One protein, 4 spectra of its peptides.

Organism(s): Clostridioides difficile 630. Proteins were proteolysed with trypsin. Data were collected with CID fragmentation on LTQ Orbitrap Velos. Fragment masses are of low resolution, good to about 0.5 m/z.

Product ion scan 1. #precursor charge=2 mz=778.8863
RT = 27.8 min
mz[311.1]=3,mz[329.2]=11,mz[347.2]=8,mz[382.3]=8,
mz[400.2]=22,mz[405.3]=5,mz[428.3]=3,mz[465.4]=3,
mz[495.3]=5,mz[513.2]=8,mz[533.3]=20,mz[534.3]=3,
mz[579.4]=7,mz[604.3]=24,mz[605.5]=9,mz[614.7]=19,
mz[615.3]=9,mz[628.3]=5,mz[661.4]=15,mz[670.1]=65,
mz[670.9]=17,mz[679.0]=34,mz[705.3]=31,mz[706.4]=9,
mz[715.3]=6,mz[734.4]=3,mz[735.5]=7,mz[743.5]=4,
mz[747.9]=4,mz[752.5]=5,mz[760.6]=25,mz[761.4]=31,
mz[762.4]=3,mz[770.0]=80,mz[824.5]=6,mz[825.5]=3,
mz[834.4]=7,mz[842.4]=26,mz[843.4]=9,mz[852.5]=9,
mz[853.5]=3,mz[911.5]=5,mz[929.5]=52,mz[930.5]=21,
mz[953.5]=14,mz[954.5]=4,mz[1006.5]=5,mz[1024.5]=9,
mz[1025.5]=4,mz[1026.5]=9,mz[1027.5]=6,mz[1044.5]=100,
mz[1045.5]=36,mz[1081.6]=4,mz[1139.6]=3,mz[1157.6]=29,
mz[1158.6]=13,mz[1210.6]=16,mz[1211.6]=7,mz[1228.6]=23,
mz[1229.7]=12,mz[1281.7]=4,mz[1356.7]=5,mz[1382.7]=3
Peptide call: SIQAIDSHTAGEATR [firm, 99%]
Peaks accounted for: {"b3-H2O": 311.1, "b3": 329.2, "y3": 347.2, "b4-H2O": 382.3, "b4": 400.2, "y9^2+": 465.4, "b5-H2O": 495.3, "b5": 513.2, "y5": 533.3, "y5 isotope": 534.3, "y11^2+": 579.4, "y6": 604.3, "y6 isotope": 605.5, "y12^2+": 614.7, "b6": 628.3, "y13^2+": 679.0, "y7": 705.3, "y7 isotope": 706.4, "b7": 715.3, "y14^2+": 735.5, "precursor-H2O^2+": 770.0, "b8-H2O": 834.4, "y8": 842.4, "y8 isotope": 843.4, "b8": 852.5, "b8 isotope": 853.5, "y9-H2O": 911.5, "y9": 929.5, "y9 isotope": 930.5, "b9": 953.5, "b9 isotope": 954.5, "b10-H2O": 1006.5, "b10": 1024.5, "b10 isotope": 1025.5, "y10-H2O": 1026.5, "y10": 1044.5, "y10 isotope": 1045.5, "b11": 1081.6, "y11-H2O": 1139.6, "y11": 1157.6, "y11 isotope": 1158.6, "b12": 1210.6, "y12": 1228.6, "y12 isotope": 1229.7, "b13": 1281.7, "y13": 1356.7, "b14": 1382.7}

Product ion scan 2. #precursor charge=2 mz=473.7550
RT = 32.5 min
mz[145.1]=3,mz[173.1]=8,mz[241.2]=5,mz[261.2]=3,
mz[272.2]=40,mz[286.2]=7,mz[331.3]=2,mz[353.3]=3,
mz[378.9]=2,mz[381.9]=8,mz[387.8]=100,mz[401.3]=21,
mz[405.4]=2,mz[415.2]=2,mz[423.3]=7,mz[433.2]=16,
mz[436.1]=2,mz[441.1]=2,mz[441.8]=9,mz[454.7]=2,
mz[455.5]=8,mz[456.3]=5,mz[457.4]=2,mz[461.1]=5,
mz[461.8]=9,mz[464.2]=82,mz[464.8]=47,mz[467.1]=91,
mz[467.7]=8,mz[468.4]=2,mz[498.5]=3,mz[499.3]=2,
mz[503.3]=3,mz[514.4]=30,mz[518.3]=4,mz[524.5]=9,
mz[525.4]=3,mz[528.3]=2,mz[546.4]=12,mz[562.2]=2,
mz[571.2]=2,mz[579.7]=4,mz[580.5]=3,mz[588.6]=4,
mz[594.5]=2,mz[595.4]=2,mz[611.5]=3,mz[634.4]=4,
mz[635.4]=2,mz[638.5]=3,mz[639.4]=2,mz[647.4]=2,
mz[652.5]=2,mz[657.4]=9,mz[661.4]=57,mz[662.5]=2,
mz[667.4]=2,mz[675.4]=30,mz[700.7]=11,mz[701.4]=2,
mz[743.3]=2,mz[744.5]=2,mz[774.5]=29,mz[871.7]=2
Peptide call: TAIM[Oxidation]LEPR [firm, 99%]
Peaks accounted for: {"a2": 145.1, "b2": 173.1, "y2": 272.2, "b3": 286.2, "y6^2+": 387.8, "y3": 401.3, "b4-H2O": 415.2, "y7^2+": 423.3, "b4": 433.2, "precursor-H2O^2+": 464.8, "y4": 514.4, "a5": 518.3, "b5-H2O": 528.3, "b5": 546.4, "a6": 647.4, "b6-H2O": 657.4, "y5": 661.4, "y5 isotope": 662.5, "b6": 675.4, "y6": 774.5}

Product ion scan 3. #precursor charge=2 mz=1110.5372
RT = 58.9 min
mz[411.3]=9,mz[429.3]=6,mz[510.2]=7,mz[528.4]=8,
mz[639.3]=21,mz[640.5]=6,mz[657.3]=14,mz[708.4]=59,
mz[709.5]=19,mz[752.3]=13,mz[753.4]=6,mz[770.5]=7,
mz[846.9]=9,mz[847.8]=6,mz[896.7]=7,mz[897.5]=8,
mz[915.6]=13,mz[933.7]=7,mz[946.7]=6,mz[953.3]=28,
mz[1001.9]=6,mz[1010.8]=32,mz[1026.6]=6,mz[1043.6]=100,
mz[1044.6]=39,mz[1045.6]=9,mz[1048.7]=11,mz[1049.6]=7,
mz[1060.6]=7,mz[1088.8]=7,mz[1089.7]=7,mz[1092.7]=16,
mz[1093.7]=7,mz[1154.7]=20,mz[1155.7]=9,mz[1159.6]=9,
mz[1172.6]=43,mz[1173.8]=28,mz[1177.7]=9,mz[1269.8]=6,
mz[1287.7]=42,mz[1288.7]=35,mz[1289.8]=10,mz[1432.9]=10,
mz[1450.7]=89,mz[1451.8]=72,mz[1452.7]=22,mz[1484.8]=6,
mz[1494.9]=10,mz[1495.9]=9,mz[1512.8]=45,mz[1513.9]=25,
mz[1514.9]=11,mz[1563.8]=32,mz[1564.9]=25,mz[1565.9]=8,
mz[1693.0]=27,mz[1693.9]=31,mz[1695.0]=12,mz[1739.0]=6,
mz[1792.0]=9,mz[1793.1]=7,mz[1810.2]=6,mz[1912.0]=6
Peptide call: TVDLVEIYDEPTHPEATYK [firm, 99%]
Peaks accounted for: {"y3 or b4-H2O": 411.3, "b4": 429.3, "b5": 528.4, "b6-H2O": 639.3, "b6-H2O isotope": 640.5, "b6": 657.3, "y6": 708.4, "y6 isotope": 709.5, "b7": 770.5, "y14^2+": 846.9, "b8-H2O": 915.6, "b8": 933.7, "y8": 946.7, "y16^2+": 953.3, "y17^2+": 1010.8, "y9-NH3": 1026.6, "y9": 1043.6, "y9 isotope": 1044.6, "b9": 1048.7, "b9 isotope": 1049.6, "y10-H2O": 1154.7, "b10-H2O": 1159.6, "y10": 1172.6, "y10 isotope": 1173.8, "b10": 1177.7, "y11-H2O": 1269.8, "y11": 1287.7, "y11 isotope": 1288.7, "y12": 1450.7, "y12 isotope": 1451.8, "a13": 1484.8, "b13-H2O": 1494.9, "b13-H2O isotope": 1495.9, "b13": 1512.8, "b13 isotope": 1513.9, "y13": 1563.8, "y13 isotope": 1564.9, "y14": 1693.0, "y14 isotope": 1693.9, "b15": 1739.0, "y15": 1792.0, "y15 isotope": 1793.1}

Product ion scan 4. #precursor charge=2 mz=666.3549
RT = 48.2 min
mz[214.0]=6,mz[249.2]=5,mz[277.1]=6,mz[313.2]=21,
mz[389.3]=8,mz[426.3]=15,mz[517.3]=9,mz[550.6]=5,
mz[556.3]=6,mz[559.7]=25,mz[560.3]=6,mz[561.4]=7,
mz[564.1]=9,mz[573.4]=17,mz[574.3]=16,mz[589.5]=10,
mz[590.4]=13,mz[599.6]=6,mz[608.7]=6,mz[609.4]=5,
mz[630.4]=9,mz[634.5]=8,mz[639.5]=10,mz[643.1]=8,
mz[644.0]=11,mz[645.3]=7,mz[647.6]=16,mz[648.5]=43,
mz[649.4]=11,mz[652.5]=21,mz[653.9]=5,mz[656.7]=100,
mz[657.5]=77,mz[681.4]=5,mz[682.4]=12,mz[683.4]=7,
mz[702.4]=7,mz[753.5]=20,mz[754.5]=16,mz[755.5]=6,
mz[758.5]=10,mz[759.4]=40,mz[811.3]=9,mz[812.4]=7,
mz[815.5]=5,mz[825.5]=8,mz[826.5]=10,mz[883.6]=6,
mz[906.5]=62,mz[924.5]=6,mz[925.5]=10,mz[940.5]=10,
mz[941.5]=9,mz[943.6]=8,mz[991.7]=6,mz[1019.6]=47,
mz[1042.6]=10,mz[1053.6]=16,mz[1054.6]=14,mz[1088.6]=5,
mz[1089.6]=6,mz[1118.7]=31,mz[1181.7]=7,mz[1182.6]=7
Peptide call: NVVIFGQGQVDR [firm, 99%]
Peaks accounted for: {"b2": 214.0, "b3": 313.2, "y3": 389.3, "b4": 426.3, "y4": 517.3, "b5": 573.4, "y5": 574.3, "y11^2+": 609.4, "b6": 630.4, "precursor-H2O^2+": 657.5, "y6": 702.4, "b7": 758.5, "y7": 759.4, "b8": 815.5, "y8": 906.5, "b9-H2O": 925.5, "b9": 943.6, "y9": 1019.6, "b10": 1042.6, "y10": 1118.7}

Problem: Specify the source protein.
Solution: Proline racemase (CD630_32370, Q17ZY4).

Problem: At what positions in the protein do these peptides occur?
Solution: SIQAIDSHTAGEATR (6-20), TAIMLEPR (50-57), TVDLVEIYDEPTHPEATYK (222-240), NVVIFGQGQVDR (241-252).

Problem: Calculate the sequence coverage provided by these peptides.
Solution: The peptides include 54 of the 335 residues of the protein (16%).